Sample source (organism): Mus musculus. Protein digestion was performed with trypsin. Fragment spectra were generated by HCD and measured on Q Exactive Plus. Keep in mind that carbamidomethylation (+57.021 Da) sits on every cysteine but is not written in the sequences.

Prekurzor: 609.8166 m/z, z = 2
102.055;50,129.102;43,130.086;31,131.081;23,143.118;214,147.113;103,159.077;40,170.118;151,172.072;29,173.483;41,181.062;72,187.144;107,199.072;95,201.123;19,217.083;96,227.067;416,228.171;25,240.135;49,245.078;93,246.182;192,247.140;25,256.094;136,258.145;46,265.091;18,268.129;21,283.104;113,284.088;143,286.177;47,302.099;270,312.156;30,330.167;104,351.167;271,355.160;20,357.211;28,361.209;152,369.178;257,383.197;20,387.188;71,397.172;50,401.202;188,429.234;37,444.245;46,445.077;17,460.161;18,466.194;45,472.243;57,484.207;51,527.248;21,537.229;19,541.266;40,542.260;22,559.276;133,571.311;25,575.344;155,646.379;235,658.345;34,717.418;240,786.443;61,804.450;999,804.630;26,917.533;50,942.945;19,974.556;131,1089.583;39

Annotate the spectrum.
- 102.06: a1
- 129.10: y1-H2O
- 130.09: y1-NH3
- 131.08: internal SA-CO
- 147.11: y1
- 159.08: internal SA
- 201.12: internal IS
- 217.08: a2
- 227.07: b2-H2O
- 228.17: y2-H2O
- 240.14: internal GIS-H2O
- 245.08: b2
- 246.18: y2
- 258.15: internal GIS
- 284.09: b3-H2O
- 286.18: internal AK(+86.04)
- 302.10: b3
- 330.17: internal K(+86.04)D
- 361.21: y3
- 397.17: b4-H2O
- 401.20: internal AK(+86.04)D
- 429.23: internal K(+86.04)DV
- 444.25: internal SAAK(+86.04)
- 472.24: internal AAK(+86.04)D
- 484.21: b5-H2O
- 575.34: y4
- 646.38: y5
- 717.42: y6
- 786.44: y7-H2O
- 804.45: y7
- 917.53: y8
- 974.56: y9
- 1089.58: y10

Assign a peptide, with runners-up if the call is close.
EDGISAAK(+86.04)DVK (prob. 90%)